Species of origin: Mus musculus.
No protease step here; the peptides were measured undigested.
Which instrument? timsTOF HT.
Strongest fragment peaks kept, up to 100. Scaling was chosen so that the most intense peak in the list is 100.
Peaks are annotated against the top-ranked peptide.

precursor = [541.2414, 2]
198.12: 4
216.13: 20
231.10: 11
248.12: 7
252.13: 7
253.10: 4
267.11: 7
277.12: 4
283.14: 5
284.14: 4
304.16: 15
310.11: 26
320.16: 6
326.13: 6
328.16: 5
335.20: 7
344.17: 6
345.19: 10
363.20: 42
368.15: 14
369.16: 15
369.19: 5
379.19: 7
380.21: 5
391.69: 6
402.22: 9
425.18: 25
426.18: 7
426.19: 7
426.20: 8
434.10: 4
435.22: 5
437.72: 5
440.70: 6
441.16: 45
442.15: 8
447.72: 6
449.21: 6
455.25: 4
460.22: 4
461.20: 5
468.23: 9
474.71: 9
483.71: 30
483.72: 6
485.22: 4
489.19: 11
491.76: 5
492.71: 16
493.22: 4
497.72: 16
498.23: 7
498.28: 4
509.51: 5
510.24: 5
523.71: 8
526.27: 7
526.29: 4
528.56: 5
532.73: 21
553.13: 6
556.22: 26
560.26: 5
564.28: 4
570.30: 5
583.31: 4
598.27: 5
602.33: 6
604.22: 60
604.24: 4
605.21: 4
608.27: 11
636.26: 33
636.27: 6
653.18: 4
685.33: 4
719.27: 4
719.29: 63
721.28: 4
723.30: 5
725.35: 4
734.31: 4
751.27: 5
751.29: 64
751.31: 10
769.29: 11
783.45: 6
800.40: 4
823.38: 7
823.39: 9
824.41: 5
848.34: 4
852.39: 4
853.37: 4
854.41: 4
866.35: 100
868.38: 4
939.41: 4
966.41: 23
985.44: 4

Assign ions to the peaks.
m/z 231.10: y2 +DP
m/z 368.15: y3 +H
m/z 425.18: y4 +G
m/z 556.22: y5 +M
m/z 719.29: y6 +Y
m/z 866.35: y7 +F
m/z 497.72: y8^2 +K
m/z 216.13: b2 +SK
m/z 363.20: b3 +F
m/z 526.27: b4 +Y
m/z 426.20: b7^2 +MGH
m/z 966.41: b8 +D
m/z 483.71: b8^2
m/z 848.34: y7-18
m/z 198.12: b2-18
m/z 345.19: b3-18
m/z 320.16: b5-18^2
m/z 474.71: b8-18^2
m/z 335.20: a3
m/z 532.73: p-17^2
m/z 310.11: internal GHD
m/z 326.13: internal MGH
m/z 441.16: internal MGHD
m/z 489.19: internal YMGH

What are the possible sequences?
{"SKFYMGHDP": "99%"}

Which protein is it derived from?
NADH dehydrogenase [ubiquinone] 1 alpha subcomplex subunit 6 (Ndufa6, Q9CQZ5), residues 123 to 131.

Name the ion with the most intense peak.
Ion y7 is the peak at m/z 866.35: the last 7 residues (FYMGHDP), charge 1+.

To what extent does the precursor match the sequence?
Compared with the calculated m/z (541.2422), the error amounts to -1.5 ppm.